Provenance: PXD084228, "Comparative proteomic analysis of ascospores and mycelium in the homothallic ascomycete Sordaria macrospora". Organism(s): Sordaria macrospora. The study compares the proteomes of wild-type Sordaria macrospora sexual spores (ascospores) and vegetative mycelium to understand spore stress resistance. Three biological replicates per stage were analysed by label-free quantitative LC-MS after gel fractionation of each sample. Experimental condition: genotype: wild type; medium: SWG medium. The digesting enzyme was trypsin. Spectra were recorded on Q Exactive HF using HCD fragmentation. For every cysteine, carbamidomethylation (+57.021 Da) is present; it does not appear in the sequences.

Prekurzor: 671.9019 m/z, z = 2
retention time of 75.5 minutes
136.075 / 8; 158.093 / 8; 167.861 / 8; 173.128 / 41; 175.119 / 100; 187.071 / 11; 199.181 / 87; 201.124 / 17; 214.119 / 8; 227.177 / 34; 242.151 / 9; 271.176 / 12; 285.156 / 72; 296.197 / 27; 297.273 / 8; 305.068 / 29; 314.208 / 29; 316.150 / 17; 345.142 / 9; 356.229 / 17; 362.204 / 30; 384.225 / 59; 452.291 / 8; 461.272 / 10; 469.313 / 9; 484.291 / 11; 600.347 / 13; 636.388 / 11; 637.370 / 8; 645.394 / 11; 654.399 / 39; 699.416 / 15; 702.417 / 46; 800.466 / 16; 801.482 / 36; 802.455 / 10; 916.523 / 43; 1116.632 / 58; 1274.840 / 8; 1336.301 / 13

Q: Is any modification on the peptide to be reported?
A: No.

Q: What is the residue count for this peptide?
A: The peptide has 14 residues.

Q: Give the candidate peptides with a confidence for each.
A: LLSLDVGALVAGSK
Confidence: 0.99

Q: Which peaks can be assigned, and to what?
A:
199.181  a2
1116.632  y12
702.417  y8
916.523  y10
173.128  internal-LS-CO
801.482  y9
227.177  b2
362.204  y4
314.208  b3
296.197  b3-H2O
201.124  internal-LS
316.150  internal-SLD
645.394  y7
461.272  y5
242.151  internal-GAL

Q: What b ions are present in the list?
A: b2 and b3.

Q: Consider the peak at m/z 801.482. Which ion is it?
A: m/z 801.482 corresponds to y9, i.e. the last 9 residues (VGALVAGSK), charge 1+.

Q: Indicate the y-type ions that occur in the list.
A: y4, y5, y7, y8, y9, y10 and y12.